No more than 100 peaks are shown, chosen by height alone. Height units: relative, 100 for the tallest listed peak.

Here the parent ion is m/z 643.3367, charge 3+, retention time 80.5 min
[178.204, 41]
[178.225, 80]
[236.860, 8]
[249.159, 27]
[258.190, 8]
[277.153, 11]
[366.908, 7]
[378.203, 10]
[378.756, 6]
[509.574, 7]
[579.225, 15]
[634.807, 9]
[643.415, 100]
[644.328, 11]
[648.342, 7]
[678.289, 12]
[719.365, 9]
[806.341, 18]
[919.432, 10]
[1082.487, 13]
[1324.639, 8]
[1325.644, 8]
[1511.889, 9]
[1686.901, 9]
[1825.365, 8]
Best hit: LYTLIK(+114.04)YLQVEC(+57.02)DR, probability 99%
Molecular formula: C86H138N22O26S
Monoisotopic mass: 1926.9873 Da
Mass error: +0.5 ppm
Matched intensity: 31%
Bond coverage: 9 of 13
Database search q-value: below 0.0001
Source protein: Conserved oligomeric Golgi complex subunit 4 (COG4, Q9H9E3)
Measured neutral mass: 1926.988 Da
Residues whose order the peaks leave open: L1-Y2, E11-R14
Ions assigned:
249.16  a2+
277.15  b2+
378.20  b3+
579.23  y4+
678.29  y5+
719.37  y10++
806.34  y6+
919.43  y7+
1082.49  y8+
1324.64  y9+
1325.64  y9+ 13C

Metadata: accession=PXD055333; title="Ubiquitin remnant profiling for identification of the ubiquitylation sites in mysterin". The sample was taken from Homo sapiens. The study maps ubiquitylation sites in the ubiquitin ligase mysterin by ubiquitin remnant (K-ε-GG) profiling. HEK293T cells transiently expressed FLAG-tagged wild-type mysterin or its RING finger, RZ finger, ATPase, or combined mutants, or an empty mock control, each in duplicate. The sample: strain: HEK293T; material: cells; genotype: mysterin wild type overexpression; extract: K-ε-GG ubiquitin remnant peptide enrichment. Proteins were subjected to digestion with trypsin. Mass spectrometer: Orbitrap Fusion Lumos. Fragmentation method: HCD.